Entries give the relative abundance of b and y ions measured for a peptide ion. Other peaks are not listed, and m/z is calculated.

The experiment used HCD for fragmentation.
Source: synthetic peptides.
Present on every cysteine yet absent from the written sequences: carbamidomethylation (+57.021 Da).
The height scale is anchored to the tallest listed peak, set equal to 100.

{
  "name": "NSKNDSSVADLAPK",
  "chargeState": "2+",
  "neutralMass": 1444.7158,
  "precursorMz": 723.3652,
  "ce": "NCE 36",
  "masses": [244.166,147.113,315.203,1116.553,1018.444,1002.510,428.287,614.351,887.483,202.082,622.828,444.220,559.247,543.314,713.419,330.177,800.451,1131.528],
  "heights": [100,24,19,15,15,11,11,10,10,8,7,4,3,3,3,3,2,2],
  "ann": ["y2","y1","y3","y11","b10","y10","y4","y6","y9","b2","y12++","b4","b5","y5","y7","b3","y8","b11"]
}

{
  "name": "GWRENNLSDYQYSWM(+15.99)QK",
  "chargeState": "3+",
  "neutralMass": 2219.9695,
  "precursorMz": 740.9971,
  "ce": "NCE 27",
  "masses": [858.381,695.318,1072.481,757.338,422.207,608.286,870.422,986.440,957.454,1235.544,536.744,1351.562,1363.603,435.714,618.276,275.171,1149.503,1264.530,147.113,429.694,643.295,763.837,479.230,379.172,400.209,682.305,575.255,244.108,529.252,732.827,493.724,989.442],
  "heights": [100,80,68,47,30,29,29,26,21,19,18,14,13,11,11,11,10,10,10,10,9,8,8,8,6,5,4,3,3,3,3,2],
  "ann": ["y6","y5","b9","b6","y3","y4","b7","y7","b8","b10","b9++","y10","b11","b7++","b10++","y2","y8","y9","y1","y6++","b5","b12++","b8++","b6++","b3","b11++","y8++","b2","b4","y11++","y7++","y15++"]
}

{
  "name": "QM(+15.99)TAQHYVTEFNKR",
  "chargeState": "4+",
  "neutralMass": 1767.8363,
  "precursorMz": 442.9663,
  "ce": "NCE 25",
  "masses": [498.588,464.905,528.777,597.307,447.246,282.666,398.540,417.257,397.711,564.325,441.226,794.416,696.855,547.600,693.368,661.336,303.214,175.119,357.155,276.101,347.188,893.484,576.245,209.132,448.186,603.266,538.745,352.854,488.221,1056.547,747.378,532.249,713.304,377.149,152.111,975.435,1193.606],
  "heights": [100,79,35,26,24,21,20,15,14,12,11,9,7,6,5,5,5,4,3,3,3,2,2,2,2,1,1,1,1,1,1,1,1,1,1,1,1],
  "ann": ["y12+++","y11+++","y8++","y9++","y7++","y4++","y9+++","y3","y6++","y4","y10+++","y6","y11++","y13+++","y5","y10++","y2","y1","b6++","b2","y5++","y7","b5","y3++","b4","b10++","b9++","y8+++","b8++","y8","y12++","b13+++","b6","b3","y2++","b8","y9"]
}

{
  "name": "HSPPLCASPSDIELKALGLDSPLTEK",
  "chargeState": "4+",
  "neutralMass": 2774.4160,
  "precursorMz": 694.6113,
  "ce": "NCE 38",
  "masses": [532.288,377.203,587.340,959.504,225.098,674.372,1143.626,346.663,789.399,692.318,210.106,1072.589,419.204,147.113,322.151,1271.721,276.155,266.648,763.356,963.525,850.388,902.483,636.364,1384.805,382.181,914.999,490.287,425.697,1513.847,692.906,871.483,813.969,1149.499,1007.041,642.686,1042.560,505.287,852.425,337.690,786.414],
  "heights": [100,62,55,46,43,41,34,29,25,25,24,24,24,23,18,16,16,16,16,13,11,8,7,7,7,6,6,5,4,4,4,3,3,3,2,2,2,2,2,1],
  "ann": ["b5","y3","y5","y9","b2","y6","y11","b6++","y7","b6","b4++","y10","b4","y1","b3","y12","y2","b5++","b7","y18++","b8","y8","y12++","y13","b7++","y17++","y4","b8++","y14","y13++","y16++","y15++","b11","y19++","y18+++","y20++","y14+++","b16++","y6++","y22+++"]
}

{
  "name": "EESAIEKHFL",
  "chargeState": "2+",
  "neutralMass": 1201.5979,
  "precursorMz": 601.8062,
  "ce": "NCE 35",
  "masses": [416.229,673.367,259.092,944.520,279.170,786.451,544.324,472.764,536.259,857.488,393.729,429.248,346.124,417.162,132.102,462.725,537.285,924.442,1071.510,530.246,337.187,1073.563],
  "heights": [100,61,48,43,41,40,39,24,22,20,14,14,13,11,7,6,4,4,4,3,3,3],
  "ann": ["y3","y5","b2","y8","y2","y6","y4","y8++","b9++","y7","y6++","y7++","b3","b4","y1","b8++","y9++","b8","b9","b5","y5++","y9"]
}